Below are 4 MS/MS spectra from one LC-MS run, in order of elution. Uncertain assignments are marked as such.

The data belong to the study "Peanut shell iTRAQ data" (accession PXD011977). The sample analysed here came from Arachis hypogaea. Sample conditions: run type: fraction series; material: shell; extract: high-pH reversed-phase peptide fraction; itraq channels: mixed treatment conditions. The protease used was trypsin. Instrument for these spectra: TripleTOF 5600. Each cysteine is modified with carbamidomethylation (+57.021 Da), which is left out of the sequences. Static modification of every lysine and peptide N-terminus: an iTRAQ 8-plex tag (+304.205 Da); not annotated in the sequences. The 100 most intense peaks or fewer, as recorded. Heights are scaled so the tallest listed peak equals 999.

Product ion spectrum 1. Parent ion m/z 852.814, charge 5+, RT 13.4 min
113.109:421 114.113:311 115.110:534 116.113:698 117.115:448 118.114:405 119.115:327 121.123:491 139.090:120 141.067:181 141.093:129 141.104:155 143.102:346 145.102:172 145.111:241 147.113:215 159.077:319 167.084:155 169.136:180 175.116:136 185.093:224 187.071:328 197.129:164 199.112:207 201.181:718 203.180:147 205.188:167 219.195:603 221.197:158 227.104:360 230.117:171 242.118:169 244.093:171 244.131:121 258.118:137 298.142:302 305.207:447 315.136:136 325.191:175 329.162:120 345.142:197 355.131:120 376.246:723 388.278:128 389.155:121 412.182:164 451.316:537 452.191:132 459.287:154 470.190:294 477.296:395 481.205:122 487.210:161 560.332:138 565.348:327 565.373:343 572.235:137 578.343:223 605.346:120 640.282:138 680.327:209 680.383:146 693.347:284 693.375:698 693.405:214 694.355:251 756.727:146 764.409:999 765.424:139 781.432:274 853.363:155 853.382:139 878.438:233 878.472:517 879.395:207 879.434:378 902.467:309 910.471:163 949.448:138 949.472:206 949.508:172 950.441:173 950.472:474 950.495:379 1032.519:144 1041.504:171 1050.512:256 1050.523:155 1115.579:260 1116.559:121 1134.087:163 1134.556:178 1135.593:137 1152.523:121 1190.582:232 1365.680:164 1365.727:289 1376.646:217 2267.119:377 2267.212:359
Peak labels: 451.316 [y1] | 565.348 [y2] | 680.383 [y3] | 781.432 [y4] | 910.471 [y5] | 1041.504 [y6] | 1365.680 [y9] | 2267.212 [y15] | 1134.087 [y15(2+)] | 376.246 [b1] | 477.296 [b2] | 578.343 [b3] | 693.375 [b4] | 764.409 [b5] | 878.438 [b6] | 949.472 [b7] | 1050.523 [b8] | 1152.523 [y7-NH3] | 459.287 [b2-H2O] | 560.332 [b3-H2O] | 1032.519 [b8-H2O] | 1134.556 [b9-NH3] | 1190.582 [b10-H2O] | 1376.646 [b12-H2O] | 244.093 [int GAD] | 345.142 [int TGAD] | 113.109 [reporter] | 114.113 [reporter] | 115.110 [reporter] | 116.113 [reporter] | 117.115 [reporter] | 118.114 [reporter] | 119.115 [reporter]
Possible identities: {"ATTDANATTGADAAGEN[+0.9840]GVPEAGDKPVQMETDNK": "50%", "ATTDAN[+0.9840]ATTGADAAGENGVPEAGDKPVQMETDNK": "30%", "ATTDANATTGADAAGENGVPEAGDKPVQMETDNK picked at isotope +1": "5%"}
Taxon: Arachis hypogaea

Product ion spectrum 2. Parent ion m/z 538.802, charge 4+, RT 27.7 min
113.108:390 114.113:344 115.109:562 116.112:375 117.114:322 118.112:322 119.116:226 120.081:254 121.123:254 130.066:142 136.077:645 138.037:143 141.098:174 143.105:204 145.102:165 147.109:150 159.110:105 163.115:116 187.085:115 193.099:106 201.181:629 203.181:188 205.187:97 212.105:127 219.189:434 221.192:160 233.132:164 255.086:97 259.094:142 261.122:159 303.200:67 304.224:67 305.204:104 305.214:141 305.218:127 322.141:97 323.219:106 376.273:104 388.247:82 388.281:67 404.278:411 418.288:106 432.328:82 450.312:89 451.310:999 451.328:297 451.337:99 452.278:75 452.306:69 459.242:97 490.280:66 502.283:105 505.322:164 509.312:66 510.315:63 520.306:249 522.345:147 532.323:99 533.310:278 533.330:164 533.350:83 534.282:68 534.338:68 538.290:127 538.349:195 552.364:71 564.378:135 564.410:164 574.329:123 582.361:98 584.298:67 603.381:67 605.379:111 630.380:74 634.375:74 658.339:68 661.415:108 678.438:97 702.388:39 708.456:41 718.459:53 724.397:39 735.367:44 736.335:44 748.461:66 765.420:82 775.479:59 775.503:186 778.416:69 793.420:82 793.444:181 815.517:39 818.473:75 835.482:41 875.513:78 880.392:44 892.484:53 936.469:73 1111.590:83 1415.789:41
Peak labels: 451.310 [y1] | 564.410 [y2] | 678.438 [y3] | 775.503 [y4] | 388.247 [y4(2+)] | 404.278 [b1] | 533.330 [b2] | 630.380 [b3] | 793.444 [b4] | 661.415 [y3-NH3] | 505.322 [a2] | 322.141 [int TYG] | 136.077 [immonium Y] | 305.214 [intact tag] | 113.108 [reporter] | 114.113 [reporter] | 115.109 [reporter] | 116.112 [reporter] | 117.114 [reporter] | 118.112 [reporter] | 119.116 [reporter] | 534.338 [b2+i]
Possible identities: {"VEPYVTYGYPNLK picked at isotope +1": "99%"}
Monoisotopic mass: 2150.1873 Da; Explained intensity: 40%

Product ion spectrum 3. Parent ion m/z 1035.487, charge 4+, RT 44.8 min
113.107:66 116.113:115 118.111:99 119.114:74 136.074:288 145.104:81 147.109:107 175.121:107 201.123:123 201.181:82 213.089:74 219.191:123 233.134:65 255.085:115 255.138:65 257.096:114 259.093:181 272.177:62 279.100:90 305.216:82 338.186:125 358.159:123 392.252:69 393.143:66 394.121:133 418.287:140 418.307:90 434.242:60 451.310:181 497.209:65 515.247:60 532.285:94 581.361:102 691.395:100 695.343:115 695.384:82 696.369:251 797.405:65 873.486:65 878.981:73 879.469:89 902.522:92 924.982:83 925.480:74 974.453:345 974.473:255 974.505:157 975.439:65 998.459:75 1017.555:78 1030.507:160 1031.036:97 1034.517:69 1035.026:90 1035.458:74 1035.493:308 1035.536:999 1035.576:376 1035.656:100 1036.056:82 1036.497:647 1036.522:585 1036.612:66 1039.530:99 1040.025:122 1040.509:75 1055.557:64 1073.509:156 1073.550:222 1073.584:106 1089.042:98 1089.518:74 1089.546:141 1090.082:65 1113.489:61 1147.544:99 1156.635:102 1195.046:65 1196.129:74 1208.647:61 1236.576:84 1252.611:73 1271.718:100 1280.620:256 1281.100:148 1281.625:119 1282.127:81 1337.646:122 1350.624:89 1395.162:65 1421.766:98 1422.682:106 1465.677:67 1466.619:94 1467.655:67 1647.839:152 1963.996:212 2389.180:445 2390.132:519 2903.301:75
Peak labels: 175.121 [y1] | 272.177 [y2] | 532.285 [y4] | 695.343 [y5] | 998.459 [y8] | 924.982 [y17(2+)] | 1039.530 [y19(2+)] | 1089.042 [y20(2+)] | 2389.180 [y22] | 1252.611 [y23(2+)] | 1281.100 [y24(2+)] | 1337.646 [y25(2+)] | 1395.162 [y26(2+)] | 581.361 [b2] | 974.473 [b5] | 1073.550 [b6] | 1465.677 [b9] | 1030.507 [y19-H2O(2+)] | 1350.624 [b21-H2O(2+)] | 1035.493 [p(4+)] | 136.074 [immonium Y] | 113.107 [reporter] | 116.113 [reporter] | 118.111 [reporter] | 119.114 [reporter] | 925.480 [y17(2+)+i] | 1040.025 [y19(2+)+i] | 1089.546 [y20(2+)+i]
Possible identities: {"IYDYDVYNDLGN[+0.9840]PDVDNSLARPVLGGSSEYPYPR": "50%", "IYDYDVYNDLGNPDVDN[+0.9840]SLARPVLGGSSEYPYPR": "15%"}

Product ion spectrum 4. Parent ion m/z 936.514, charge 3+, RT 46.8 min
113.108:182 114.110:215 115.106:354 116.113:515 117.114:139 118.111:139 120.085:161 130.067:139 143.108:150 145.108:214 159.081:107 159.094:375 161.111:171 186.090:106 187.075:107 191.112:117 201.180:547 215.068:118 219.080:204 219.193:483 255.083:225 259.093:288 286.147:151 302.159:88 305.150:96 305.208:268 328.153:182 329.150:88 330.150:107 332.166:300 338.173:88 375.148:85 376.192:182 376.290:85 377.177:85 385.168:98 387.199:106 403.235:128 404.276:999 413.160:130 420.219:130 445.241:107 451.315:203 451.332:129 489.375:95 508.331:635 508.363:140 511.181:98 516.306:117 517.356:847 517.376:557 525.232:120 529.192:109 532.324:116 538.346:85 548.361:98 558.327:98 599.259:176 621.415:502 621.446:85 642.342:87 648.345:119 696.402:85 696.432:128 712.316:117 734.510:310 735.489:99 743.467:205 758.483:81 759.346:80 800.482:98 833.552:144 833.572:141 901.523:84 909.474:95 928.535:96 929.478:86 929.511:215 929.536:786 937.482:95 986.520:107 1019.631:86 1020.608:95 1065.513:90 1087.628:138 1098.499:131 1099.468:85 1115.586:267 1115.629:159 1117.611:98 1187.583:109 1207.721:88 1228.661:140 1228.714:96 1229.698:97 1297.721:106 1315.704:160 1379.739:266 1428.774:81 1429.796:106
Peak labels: 451.315 [y1] | 508.331 [y2] | 621.415 [y3] | 734.510 [y4] | 833.572 [y5] | 1019.631 [y7] | 1207.721 [y9] | 1379.739 [y11] | 404.276 [b1] | 517.356 [b2] | 743.467 [b4] | 800.482 [b5] | 929.536 [b6] | 1115.586 [b7] | 1228.661 [b8] | 1315.704 [b9] | 1428.774 [b10] | 1297.721 [b9-H2O] | 376.290 [a1] | 489.375 [a2] | 901.523 [a6] | 375.148 [int STGE] | 387.199 [int WIS] | 413.160 [int PEGE] | 159.094 [immonium W] | 305.208 [intact tag] | 113.108 [reporter] | 114.110 [reporter] | 115.106 [reporter] | 116.113 [reporter] | 117.114 [reporter] | 118.111 [reporter]
Possible identities: {"VLPEGEWISLN[+0.9840]GSTGEVILGK": "85%"}
Monoisotopic mass: 2806.5578 Da; Explained intensity: 47%